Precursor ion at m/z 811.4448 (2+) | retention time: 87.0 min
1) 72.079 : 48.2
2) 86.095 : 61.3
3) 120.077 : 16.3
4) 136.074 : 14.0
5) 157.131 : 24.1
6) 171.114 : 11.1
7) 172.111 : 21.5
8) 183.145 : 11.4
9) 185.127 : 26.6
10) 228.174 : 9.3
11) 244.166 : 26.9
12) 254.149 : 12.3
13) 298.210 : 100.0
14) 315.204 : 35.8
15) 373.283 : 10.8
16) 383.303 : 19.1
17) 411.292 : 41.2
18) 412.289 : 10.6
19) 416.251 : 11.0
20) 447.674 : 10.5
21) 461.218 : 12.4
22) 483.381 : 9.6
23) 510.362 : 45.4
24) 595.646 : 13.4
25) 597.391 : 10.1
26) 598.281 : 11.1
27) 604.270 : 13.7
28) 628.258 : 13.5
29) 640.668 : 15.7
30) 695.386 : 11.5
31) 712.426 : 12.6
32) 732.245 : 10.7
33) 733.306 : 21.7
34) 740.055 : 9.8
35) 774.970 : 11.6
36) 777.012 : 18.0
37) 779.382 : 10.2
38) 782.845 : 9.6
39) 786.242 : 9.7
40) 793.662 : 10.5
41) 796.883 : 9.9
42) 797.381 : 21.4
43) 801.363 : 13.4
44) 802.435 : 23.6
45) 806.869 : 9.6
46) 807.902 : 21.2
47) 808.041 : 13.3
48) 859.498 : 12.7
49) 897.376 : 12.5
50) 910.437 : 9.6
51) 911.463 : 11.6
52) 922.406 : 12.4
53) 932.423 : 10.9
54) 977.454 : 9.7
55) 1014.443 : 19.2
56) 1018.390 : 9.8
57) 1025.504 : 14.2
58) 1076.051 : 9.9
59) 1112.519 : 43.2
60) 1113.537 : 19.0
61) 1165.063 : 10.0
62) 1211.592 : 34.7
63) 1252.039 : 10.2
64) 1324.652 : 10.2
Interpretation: AILLVSDVFGYEAPK
Match confidence: high, 99%
Chemical formula: C77H120N16O22
Precursor mass error: -0.8 ppm
Share of listed intensity explained: 49%
Bonds covered: 8 of 14
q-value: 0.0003
Precursor neutral mass: 1620.875 Da
Ion assignments: 72.08 = imm. V; 86.10 = imm. L/I; 136.07 = imm. Y; 157.13 = a2; 185.13 = b2; 244.17 = y2; 298.21 = b3; 315.20 = y3; 411.29 = b4; 510.36 = b5; 597.39 = b6; 712.43 = b7; 802.44 = prec-H2O++; 1025.50 = y9; 1112.52 = y10; 1211.59 = y11; 1324.65 = y12

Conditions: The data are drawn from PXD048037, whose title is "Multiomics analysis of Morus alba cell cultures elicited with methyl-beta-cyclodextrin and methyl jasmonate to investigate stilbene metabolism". Sample: Morus alba. Conditions of this sample: material: suspension culture cells; extract: total protein, phenol extraction, tryptic digest; time: 24 h. The proteins had been digested by trypsin. Spectra were recorded on 6550 iFunnel Q-TOF LC/MS using CID fragmentation.